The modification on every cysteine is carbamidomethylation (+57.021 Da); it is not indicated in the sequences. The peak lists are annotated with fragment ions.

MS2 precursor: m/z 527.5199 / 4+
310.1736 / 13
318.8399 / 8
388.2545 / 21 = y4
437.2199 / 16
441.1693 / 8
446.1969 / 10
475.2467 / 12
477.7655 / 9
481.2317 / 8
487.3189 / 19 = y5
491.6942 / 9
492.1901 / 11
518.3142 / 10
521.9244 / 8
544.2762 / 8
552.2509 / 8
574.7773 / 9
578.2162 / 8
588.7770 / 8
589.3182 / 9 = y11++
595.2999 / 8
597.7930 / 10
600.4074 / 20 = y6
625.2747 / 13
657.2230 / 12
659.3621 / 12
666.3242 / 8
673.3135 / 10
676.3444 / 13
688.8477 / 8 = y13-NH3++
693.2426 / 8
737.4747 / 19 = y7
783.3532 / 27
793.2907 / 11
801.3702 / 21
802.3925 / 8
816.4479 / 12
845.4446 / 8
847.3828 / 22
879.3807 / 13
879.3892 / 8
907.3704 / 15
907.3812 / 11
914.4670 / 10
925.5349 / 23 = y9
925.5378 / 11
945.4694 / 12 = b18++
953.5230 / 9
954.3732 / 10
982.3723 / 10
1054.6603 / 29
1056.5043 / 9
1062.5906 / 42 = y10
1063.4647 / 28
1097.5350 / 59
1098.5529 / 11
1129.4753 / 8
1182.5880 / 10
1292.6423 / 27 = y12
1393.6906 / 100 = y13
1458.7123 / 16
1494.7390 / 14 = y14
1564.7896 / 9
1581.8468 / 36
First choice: ALNNLSTTDDHGMHIVGLAK (very strong, 99%)
PTMs: none; Monoisotopic mass: 2106.0528 Da; Precursor neutral mass: 2106.050 Da
Likely also present: HLSHLAWHDPLQEAYYK, charge 4, m/z 527.77; its peaks: y4 at 544.28; b6 at 659.36; b7 at 845.44; y7 at 914.47; b9 at 1097.54

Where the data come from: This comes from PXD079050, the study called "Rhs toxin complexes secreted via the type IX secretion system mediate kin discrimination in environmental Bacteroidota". The origin of the sample is Chryseobacterium nematophagum. Conditions of this sample: material: culture supernatant (secreted proteins); time: overnight culture; extract: TCA precipitation. Digested with trypsin. Instrument: timsTOF HT.